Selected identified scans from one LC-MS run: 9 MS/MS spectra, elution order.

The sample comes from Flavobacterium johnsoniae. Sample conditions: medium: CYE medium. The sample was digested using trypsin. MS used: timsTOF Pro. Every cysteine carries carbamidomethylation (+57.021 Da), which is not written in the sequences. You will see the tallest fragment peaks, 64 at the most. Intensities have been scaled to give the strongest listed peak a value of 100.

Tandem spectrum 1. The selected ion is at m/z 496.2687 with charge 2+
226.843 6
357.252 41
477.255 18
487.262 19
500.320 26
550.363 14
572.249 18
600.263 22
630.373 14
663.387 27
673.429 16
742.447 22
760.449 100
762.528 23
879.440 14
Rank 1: CASSTKPKL
ID confidence: highly likely
Competing matches: none found
Precursor mass error: +6.1 ppm; Source protein: Formylglycine-generating enzyme, required for sulfatase activity, contains SUMF1/FGE domain (SAMN05444388_105163, A0A1M5NXV8); Precursor neutral mass: 990.523 Da
Identified fragments:
| m/z | ion |
|---|---|
| 760.45 | y7 |
| 357.25 | y3 |
| 742.45 | y7-H2O |
| 487.26 | precursor-H2O++ |
| 673.43 | y6 |

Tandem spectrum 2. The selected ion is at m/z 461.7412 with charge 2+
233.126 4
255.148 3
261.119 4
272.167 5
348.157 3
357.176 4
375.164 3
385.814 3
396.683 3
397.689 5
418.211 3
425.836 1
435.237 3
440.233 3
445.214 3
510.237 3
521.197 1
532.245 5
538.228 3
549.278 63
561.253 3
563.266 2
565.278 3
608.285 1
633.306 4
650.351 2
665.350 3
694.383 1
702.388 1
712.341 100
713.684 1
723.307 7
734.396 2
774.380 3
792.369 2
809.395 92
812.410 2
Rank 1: LPYNYPR
ID confidence: almost certain
Competing matches: none found
Precursor mass error: -3.3 ppm; Source protein: beta-glucosidase (SAMN05444388_101370, A0A1M5GE14); Precursor neutral mass: 921.468 Da
Identified fragments:
| m/z | ion |
|---|---|
| 712.34 | y5 |
| 809.40 | y6 |
| 549.28 | y4 |
| 633.31 | b5-H2O |
| 435.24 | y3 |
| 418.21 | y3-NH3 |
| 538.23 | int PYNY |
| 375.16 | int PYN |
| 255.15 | y2-NH3 |
| 792.37 | y6-NH3 |

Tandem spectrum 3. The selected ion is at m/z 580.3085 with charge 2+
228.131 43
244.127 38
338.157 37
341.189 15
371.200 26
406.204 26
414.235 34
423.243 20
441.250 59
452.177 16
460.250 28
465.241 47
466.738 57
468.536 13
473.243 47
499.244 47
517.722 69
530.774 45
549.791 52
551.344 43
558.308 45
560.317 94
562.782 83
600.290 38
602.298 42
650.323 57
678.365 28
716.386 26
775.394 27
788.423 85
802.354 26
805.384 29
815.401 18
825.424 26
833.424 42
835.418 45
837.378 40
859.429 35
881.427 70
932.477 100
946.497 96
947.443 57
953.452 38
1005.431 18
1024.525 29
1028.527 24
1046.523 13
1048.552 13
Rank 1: LNGSIDLYHK
ID confidence: highly likely
Competing matches: none found
Precursor mass error: -0.8 ppm; Source protein: SusC-like TonB-dependent receptor (Fjoh_3802, A5FDB2); Precursor neutral mass: 1158.602 Da
Identified fragments:
| m/z | ion |
|---|---|
| 932.48 | y8 |
| 560.32 | y4 |
| 788.42 | y6 |
| 466.74 | y8++ |
| 228.13 | b2 |
| 600.29 | b6 |
| 859.43 | b8-NH3 |
| 1028.53 | y9-H2O |
| 1046.52 | y9 |

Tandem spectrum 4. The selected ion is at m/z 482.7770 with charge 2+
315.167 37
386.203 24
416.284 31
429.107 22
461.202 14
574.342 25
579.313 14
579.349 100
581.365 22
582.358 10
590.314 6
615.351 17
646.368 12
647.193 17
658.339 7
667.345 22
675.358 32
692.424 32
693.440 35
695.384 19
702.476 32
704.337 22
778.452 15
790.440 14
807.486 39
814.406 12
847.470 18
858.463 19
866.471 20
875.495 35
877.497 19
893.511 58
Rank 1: ASNIYVGLK
ID confidence: almost certain
Competing matches: none found
Precursor mass error: +0.5 ppm; Source protein: DUF5723 domain-containing protein (SAMN05444388_10549, A0A1M5NL36); Precursor neutral mass: 963.539 Da
Identified fragments:
| m/z | ion |
|---|---|
| 579.35 | y5 |
| 893.51 | y8 |
| 315.17 | int SNI |
| 875.50 | y8-H2O |
| 692.42 | y6 |
| 416.28 | y4 |
| 386.20 | b4 |

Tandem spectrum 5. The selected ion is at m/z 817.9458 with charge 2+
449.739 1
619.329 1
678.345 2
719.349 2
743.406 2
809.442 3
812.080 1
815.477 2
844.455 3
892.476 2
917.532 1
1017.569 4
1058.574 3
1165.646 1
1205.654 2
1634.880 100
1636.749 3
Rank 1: TKAEFTITPGSEVVR
ID confidence: highly likely
Competing matches: none found
Precursor mass error: +5.8 ppm; Precursor neutral mass: 1633.877 Da
Identified fragments:
| m/z | ion |
|---|---|
| 1634.88 | precursor |
| 844.46 | y8 |
| 743.41 | y7 |
| 678.35 | b6 |
| 892.48 | b8 |
| 1205.65 | y11 |

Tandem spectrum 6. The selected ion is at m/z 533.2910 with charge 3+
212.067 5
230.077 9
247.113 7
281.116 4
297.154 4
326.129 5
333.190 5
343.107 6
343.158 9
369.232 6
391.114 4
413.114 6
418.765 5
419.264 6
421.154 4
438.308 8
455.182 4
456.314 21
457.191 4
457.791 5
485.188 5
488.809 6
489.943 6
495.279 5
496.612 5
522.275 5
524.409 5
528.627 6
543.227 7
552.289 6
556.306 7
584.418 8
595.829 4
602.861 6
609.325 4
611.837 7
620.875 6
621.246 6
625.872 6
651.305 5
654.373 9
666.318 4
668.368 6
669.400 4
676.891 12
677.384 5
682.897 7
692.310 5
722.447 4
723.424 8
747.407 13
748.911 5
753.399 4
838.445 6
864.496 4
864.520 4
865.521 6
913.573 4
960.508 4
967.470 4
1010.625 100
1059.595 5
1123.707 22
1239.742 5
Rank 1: NMNDLPESIKPIVK
ID confidence: highly likely
Competing matches: none found
Precursor mass error: -2.1 ppm; Source protein: ATP synthase subunit alpha (atpA, A5FL34); Precursor neutral mass: 1596.851 Da
Identified fragments:
| m/z | ion |
|---|---|
| 1010.63 | y9 |
| 1123.71 | y10 |
| 456.31 | y4 |
| 676.89 | y12++ |
| 438.31 | y4-H2O |
| 584.42 | y5 |
| 343.11 | b3-NH3 |
| 495.28 | y13+++ |
| 913.57 | y8 |

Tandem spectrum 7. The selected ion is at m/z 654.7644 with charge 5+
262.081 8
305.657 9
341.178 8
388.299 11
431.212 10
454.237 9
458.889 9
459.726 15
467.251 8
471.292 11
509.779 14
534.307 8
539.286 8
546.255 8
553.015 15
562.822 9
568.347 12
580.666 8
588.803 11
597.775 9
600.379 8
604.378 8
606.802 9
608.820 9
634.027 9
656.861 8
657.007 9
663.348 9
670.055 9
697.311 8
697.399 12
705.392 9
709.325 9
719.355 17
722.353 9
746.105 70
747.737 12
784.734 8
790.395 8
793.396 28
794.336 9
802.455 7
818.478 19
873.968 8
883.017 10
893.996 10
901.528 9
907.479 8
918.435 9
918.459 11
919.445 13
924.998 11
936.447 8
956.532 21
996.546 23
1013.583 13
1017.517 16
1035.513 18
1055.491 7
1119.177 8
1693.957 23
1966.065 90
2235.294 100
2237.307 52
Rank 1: EAISHAQAAGVPIIFAINKVDKPNANPDKIK
ID confidence: highly likely
Competing matches: none found
Precursor mass error: -2.3 ppm; Source protein: Translation initiation factor IF-2 (infB, A5FJF9); Precursor neutral mass: 3268.786 Da
Identified fragments:
| m/z | ion |
|---|---|
| 2235.29 | y20 |
| 996.55 | y9 |
| 1693.96 | y15 |
| 956.53 | y17++ |
| 1035.51 | b11 |
| 719.36 | b7-H2O |
| 1017.52 | b11-H2O |
| 459.73 | b10-H2O++ |
| 697.40 | y6-NH3 |
| 471.29 | int KVDK |
| 388.30 | y3 |
| 431.21 | b9-H2O++ |
| 883.02 | y16++ |
| 918.44 | b10-H2O |
| 562.82 | y10++ |
| 936.45 | b10 |
| 790.40 | b8-H2O |
| 600.38 | y5 |

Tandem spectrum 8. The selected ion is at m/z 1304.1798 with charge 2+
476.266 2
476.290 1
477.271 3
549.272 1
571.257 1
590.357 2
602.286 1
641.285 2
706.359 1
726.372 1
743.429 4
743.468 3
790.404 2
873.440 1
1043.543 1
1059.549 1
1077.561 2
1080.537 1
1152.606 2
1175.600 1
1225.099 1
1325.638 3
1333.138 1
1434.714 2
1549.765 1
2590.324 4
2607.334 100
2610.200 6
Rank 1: TSVFNQLTGLNQQVGNYPGITVEK
ID confidence: highly likely
Competing matches: none found
Precursor mass error: +4.2 ppm; Precursor neutral mass: 2606.345 Da
Identified fragments:
| m/z | ion |
|---|---|
| 2607.33 | precursor |
| 743.43 | y7 |
| 476.27 | y4 |
| 1077.56 | y10 |
| 790.40 | b7 |
| 1043.54 | b10-H2O |
| 549.27 | b5 |
| 1059.55 | y10-H2O |
| 873.44 | b8-H2O |
| 1175.60 | b11 |

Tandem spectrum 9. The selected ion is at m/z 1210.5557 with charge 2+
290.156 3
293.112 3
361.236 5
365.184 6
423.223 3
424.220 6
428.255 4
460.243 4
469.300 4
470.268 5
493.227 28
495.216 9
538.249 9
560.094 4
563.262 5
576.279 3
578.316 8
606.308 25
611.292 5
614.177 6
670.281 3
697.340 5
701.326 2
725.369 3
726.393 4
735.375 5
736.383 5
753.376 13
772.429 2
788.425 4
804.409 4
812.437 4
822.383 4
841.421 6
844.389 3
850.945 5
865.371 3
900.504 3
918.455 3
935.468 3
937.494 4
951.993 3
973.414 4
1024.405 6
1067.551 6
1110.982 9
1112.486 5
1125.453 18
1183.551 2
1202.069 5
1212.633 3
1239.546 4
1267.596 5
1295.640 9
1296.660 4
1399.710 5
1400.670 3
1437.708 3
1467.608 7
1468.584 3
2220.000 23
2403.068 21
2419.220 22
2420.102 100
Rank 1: TVYEIFSLNDLTCYYDFEK
ID confidence: almost certain
Competing matches: none found
Precursor mass error: +1.6 ppm; Source protein: Cu+-exporting ATPase (SAMN05444388_105279, A0A1M5P983); Precursor neutral mass: 2419.097 Da
Identified fragments:
| m/z | ion |
|---|---|
| 2420.10 | precursor |
| 493.23 | b4 |
| 606.31 | b5 |
| 2220.00 | y17 |
| 1125.45 | y8 |
| 753.38 | b6 |
| 538.25 | y4 |
| 1295.64 | b11 |
| 578.32 | a5 |
| 1467.61 | y11 |
| 1067.55 | b9 |
| 1024.41 | y7 |
| 735.38 | b6-H2O |
| 423.22 | y3 |
| 701.33 | y5 |